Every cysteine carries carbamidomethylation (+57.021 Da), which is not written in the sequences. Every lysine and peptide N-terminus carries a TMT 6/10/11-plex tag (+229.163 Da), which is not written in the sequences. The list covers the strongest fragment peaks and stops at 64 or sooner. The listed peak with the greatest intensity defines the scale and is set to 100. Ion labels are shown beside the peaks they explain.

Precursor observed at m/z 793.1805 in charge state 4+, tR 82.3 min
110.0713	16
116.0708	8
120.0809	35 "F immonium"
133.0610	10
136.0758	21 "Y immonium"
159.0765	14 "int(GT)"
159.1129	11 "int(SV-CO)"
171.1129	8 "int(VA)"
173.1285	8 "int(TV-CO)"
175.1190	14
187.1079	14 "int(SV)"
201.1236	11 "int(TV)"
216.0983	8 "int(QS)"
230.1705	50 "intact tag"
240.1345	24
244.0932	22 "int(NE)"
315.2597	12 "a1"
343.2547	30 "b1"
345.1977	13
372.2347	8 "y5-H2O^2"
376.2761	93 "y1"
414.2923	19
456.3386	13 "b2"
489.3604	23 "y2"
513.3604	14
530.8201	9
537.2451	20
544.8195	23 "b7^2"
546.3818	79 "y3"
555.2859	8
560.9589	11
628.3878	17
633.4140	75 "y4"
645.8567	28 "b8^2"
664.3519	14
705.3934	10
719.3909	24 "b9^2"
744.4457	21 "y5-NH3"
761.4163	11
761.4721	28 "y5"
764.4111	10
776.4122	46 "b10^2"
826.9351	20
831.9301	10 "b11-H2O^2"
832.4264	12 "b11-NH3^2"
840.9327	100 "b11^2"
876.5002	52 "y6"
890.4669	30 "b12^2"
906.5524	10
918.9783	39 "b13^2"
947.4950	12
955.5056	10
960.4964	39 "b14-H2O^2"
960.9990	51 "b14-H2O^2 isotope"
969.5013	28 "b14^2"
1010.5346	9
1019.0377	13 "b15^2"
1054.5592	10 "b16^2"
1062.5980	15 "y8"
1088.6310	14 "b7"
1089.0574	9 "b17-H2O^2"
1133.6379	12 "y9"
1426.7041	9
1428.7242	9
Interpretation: ILRPESYW[Oxidation]FNEVGTVASVDQSGIK
Probability correct: 0.90
Mods: oxidation on W8; Molecular formula: C138[13C]8H227N33[15N]2O43; Matched intensity: 79%; Cleavages seen: 18 of 23; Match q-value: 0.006; Protein: Photosystem I reaction center subunit IV (psaE, Q31NL7); Neutral mass: 3168.693 Da; Order not shown by the fragments: R3-Y7, S17-V18

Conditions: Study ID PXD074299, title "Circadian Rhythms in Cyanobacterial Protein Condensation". In terms of species, the sample is from Synechococcus elongatus PCC 7942 = FACHB-805. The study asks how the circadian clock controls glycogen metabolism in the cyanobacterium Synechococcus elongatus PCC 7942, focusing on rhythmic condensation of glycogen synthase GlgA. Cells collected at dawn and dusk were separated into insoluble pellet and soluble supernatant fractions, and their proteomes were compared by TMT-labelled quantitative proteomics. Conditions of this sample: strain: PCC 7942; time: dawn; extract: soluble supernatant fraction. Peptides were produced with trypsin as the protease. Tandem mass spectra were obtained on Orbitrap Fusion Lumos by means of HCD fragmentation.